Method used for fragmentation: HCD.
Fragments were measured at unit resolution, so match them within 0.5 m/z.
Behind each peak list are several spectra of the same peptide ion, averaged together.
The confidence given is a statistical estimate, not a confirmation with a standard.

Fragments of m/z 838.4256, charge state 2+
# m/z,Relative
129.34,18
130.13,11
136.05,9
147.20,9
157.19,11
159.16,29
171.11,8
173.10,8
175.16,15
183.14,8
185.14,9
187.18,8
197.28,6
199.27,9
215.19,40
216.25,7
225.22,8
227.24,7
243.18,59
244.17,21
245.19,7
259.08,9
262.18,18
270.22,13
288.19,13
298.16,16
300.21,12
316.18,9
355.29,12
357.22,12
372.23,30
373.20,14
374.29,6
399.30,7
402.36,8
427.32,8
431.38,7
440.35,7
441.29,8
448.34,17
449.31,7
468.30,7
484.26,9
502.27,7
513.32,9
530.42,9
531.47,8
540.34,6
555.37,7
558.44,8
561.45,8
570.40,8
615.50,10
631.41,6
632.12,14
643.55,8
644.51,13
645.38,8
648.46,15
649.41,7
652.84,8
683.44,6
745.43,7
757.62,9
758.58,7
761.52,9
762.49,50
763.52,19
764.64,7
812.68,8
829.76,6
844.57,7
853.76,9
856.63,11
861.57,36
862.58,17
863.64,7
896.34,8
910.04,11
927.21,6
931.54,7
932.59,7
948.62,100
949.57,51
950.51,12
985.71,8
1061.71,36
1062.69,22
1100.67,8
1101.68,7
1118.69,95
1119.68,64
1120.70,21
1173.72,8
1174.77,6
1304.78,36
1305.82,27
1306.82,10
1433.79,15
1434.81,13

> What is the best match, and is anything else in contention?
1. LEEWGLSVNSLWSR, probability 0.99

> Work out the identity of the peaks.
m/z 175.16: y1
m/z 262.18: y2
m/z 448.34: y3
m/z 561.45: y4
m/z 648.46: y5
m/z 762.49: y6
m/z 861.57: y7
m/z 948.62: y8
m/z 1061.71: y9
m/z 1118.69: y10
m/z 1304.78: y11
m/z 1433.79: y12
m/z 243.18: b2
m/z 372.23: b3
m/z 558.44: b4
m/z 615.50: b5
m/z 157.19: y1-18
m/z 631.41: y5-17
m/z 745.43: y6-17
m/z 844.57: y7-17
m/z 931.54: y8-17
m/z 1100.67: y10-18
m/z 225.22: b2-18
m/z 540.34: b4-18
m/z 215.19: a2
m/z 530.42: a4
m/z 159.16: imm(W)
m/z 449.31: y3+i
m/z 649.41: y5+i
m/z 763.52: y6+i
m/z 862.58: y7+i
m/z 949.57: y8+i
m/z 1062.69: y9+i
m/z 1119.68: y10+i
m/z 1305.82: y11+i
m/z 1434.81: y12+i